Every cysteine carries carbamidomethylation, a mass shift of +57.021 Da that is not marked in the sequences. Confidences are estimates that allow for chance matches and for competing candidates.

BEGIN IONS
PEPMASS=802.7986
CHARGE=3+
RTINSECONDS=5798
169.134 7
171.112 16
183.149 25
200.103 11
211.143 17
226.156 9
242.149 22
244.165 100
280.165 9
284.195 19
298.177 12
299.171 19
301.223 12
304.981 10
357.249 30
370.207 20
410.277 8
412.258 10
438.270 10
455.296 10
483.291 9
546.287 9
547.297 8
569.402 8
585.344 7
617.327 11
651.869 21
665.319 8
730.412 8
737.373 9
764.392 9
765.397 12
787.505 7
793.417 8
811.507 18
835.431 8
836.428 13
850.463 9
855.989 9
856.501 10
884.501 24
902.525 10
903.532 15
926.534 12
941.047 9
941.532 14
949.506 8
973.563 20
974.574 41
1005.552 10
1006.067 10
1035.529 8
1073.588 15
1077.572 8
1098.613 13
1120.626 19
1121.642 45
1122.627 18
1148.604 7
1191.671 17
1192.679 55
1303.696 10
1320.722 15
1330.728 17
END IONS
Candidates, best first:
#1 PLSVELGPGILGSIFDGIQRPLK, 90%
Molecular formula: C111H184N28O31 | Calculated monoisotopic mass: 2405.3682 Da | Mass error: +2.4 ppm | Matched intensity: 33% | Bond coverage: 12 of 22 | Residues whose order the peaks leave open: P1-L2, P8-G9, G12-I14, G17-R20, P21-K23
Ions assigned: 357.249 y3 | 811.507 y7 | 926.534 y8 | 1073.588 y9 | 1330.728 y12 | 855.989 y16++ | 884.501 y17++ | 941.047 y18++ | 1005.552 y19++ | 1098.613 y21++ | 211.143 b2 | 298.177 b3 | 850.463 b9 | 585.344 y10-NH3++ | 280.165 b3-H2O | 1121.642 b22-H2O++ | 183.149 a2 | 284.195 int. GIL | 299.171 int. GIQ | 438.270 int. PGILG

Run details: Proteolysis: trypsin. The instrument in this experiment was Q Exactive HF-X; ions were fragmented by HCD.